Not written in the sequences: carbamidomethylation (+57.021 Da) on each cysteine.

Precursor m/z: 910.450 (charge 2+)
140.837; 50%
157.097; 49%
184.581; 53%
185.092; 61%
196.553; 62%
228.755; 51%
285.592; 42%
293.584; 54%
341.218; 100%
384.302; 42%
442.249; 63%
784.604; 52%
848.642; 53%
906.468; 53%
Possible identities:
1. SPPFFDGLTM(ox)QLEPPK 0.60
Neutral mass: 1818.885 Da
Fragment ions: {"157.097": "a2+", "185.092": "b2+", "341.218": "y3+"}

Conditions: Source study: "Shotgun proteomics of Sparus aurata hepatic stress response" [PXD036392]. Sample source (organism): Sparus aurata. Proteins were proteolysed with trypsin. MS used: Q Exactive.